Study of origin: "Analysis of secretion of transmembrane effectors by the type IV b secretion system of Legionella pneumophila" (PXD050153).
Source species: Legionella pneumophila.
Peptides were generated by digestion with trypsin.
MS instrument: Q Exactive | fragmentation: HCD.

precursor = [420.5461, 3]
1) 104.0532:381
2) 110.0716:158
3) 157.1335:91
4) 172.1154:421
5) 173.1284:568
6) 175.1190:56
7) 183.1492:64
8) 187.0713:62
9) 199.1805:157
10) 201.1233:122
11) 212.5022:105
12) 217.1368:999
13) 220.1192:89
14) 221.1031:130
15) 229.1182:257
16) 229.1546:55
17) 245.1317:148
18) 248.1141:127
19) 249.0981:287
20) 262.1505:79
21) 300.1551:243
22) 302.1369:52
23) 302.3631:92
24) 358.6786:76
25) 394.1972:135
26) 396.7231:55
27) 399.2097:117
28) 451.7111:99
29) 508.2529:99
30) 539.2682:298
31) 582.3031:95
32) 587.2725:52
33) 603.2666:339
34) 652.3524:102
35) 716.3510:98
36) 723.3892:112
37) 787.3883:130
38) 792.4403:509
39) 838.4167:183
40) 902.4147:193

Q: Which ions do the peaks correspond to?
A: 175.12 y(1), 262.15 y(2), 399.21 y(3), 603.27 y(5), 302.14 y(5)^2, 716.35 y(6), 358.68 y(6)^2, 787.39 y(7), 394.20 y(7)^2, 902.41 y(8), 451.71 y(8)^2, 508.25 y(9)^2, 245.13 b(2), 539.27 y(5)-CH4SO, 652.35 y(6)-CH4SO, 723.39 y(7)-CH4SO, 838.42 y(8)-CH4SO, 217.14 a(2), 187.07 int(DA), 201.12 int(ID-CO), 229.12 int(ID), 300.16 int(IDA), 104.05 imm M, 110.07 imm H

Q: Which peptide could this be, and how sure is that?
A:
- MIIDALGM(+15.99)HSR, probability 99%

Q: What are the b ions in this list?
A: b2.

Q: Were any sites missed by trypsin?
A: No missed cleavages.